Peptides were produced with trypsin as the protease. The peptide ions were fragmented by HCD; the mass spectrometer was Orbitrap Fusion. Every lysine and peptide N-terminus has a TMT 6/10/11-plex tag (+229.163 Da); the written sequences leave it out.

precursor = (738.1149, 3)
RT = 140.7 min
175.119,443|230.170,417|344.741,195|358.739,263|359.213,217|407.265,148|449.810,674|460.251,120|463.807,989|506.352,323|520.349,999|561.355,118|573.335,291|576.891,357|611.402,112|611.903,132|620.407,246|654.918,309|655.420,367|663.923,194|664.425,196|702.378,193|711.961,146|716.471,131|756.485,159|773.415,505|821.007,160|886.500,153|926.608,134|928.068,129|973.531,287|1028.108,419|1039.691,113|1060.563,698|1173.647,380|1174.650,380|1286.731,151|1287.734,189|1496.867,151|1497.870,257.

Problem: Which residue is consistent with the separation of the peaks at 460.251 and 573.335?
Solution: It works out to 113.084, which fits leucine or isoleucine (L/I) (residue mass 113.084).

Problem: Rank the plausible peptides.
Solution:
1) EKPIIISSIAELLGDR [0.99]

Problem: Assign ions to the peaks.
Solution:
- 175.12: y1
- 230.17: tag ion
- 358.74: b2(2+)
- 359.21: b1
- 407.27: b3(2+)
- 460.25: y4
- 463.81: b4(2+)
- 520.35: b5(2+)
- 573.34: y5
- 576.89: b6(2+)
- 611.40: b7-18(2+)
- 611.90: b7-18(2+) 13C
- 620.41: b7(2+)
- 654.92: b8-18(2+)
- 655.42: b8-18(2+) 13C
- 663.92: b8(2+)
- 664.43: b8(2+) 13C
- 702.38: y6
- 716.47: b2
- 773.42: y7
- 886.50: y8
- 926.61: b4
- 973.53: y9
- 1039.69: b5
- 1060.56: y10
- 1173.65: y11
- 1174.65: y11 13C
- 1286.73: y12
- 1287.73: y12 13C
- 1496.87: y14
- 1497.87: y14 13C

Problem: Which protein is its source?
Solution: Apolipophorins (apolpp, Q9V496), residues 1882 to 1897.

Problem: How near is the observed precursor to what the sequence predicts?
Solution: With a calculated m/z of 738.1154, the error comes to -0.7 ppm.

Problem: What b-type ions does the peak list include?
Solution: b1, b2, b3, b4, b5, b6, b7 and b8.

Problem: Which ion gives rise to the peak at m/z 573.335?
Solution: The ion at m/z 573.335 is y5, corresponding to the last 5 residues (LLGDR), charge 1+.